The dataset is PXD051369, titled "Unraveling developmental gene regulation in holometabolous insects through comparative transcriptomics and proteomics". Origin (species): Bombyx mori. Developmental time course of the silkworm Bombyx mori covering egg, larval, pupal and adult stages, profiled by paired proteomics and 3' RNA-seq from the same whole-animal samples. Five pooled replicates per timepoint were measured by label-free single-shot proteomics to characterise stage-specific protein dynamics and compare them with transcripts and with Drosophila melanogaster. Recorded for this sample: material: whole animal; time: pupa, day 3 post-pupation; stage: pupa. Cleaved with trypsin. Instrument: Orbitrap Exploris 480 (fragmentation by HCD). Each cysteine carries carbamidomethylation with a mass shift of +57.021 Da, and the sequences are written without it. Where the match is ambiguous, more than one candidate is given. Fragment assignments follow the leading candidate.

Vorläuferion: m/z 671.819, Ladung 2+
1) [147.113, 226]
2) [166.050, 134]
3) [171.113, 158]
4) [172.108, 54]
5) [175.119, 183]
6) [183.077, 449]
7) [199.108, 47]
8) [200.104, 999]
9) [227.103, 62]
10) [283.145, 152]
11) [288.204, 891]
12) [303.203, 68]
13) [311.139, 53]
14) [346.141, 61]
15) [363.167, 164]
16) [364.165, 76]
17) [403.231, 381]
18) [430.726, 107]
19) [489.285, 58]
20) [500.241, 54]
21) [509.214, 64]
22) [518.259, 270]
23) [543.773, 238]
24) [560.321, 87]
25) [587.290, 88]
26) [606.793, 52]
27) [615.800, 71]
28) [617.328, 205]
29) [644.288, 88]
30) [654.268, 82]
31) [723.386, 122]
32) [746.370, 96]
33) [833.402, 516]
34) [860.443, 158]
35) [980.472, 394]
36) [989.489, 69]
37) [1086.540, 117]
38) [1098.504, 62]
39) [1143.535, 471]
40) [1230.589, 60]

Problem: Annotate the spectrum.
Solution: 200.104 is b2, 288.204 is y2, 833.402 is y7, 1143.535 is y9, 183.077 is b2-NH3, 980.472 is y8, 403.231 is y3, 518.259 is y4, 617.328 is y5, 175.119 is y1, 363.167 is b3, 283.145 is int. YF-CO, 746.370 is y6, 346.141 is b3-NH3, 172.108 is a2, 311.139 is int. YF

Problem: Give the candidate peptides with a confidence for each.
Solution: AQYFSEVN(deam)DLR
Confidence: 99%

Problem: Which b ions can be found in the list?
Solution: b2 and b3.

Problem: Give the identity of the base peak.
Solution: The peak at m/z 200.104 belongs to b2, i.e. the first 2 residues (AQ), charge 1+.

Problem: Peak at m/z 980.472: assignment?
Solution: m/z 980.472 represents y8, namely the last 8 residues (FSEVNDLR), charge 1+.